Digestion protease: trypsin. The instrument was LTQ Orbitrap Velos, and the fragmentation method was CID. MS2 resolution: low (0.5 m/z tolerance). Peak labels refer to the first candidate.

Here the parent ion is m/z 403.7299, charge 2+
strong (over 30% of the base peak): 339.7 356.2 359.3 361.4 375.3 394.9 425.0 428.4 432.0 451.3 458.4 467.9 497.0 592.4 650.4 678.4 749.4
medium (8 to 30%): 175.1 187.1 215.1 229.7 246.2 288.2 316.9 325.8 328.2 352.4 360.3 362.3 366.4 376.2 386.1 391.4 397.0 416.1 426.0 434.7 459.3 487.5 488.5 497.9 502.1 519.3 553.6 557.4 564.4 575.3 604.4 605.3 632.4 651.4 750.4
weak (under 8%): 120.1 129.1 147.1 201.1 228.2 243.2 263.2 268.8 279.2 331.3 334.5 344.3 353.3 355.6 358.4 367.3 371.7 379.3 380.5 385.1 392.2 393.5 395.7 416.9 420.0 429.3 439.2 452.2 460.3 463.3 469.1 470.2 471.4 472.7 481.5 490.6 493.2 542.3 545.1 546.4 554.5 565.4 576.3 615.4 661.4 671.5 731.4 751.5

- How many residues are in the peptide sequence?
  Residue count: 7.

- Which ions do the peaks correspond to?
  175.1 [y1 +R] | 288.2 [y2 +L] | 451.3 [y3 +Y] | 564.4 [y4 +I] | 678.4 [y5 +N] | 339.7 [y5^2] | 749.4 [y6 +A] | 375.3 [y6^2] | 129.1 [b2 +GA] | 243.2 [b3 +N] | 356.2 [b4 +I] | 519.3 [b5 +Y] | 632.4 [b6 +L] | 661.4 [y5-NH3] | 615.4 [b6-NH3] | 215.1 [a3] | 328.2 [a4] | 604.4 [a6] | 394.9 [p-H2O^2] | 452.2 [y3+i] | 565.4 [y4+i] | 750.4 [y6+i]

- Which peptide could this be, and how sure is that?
  GANIYLR
Reliability: very high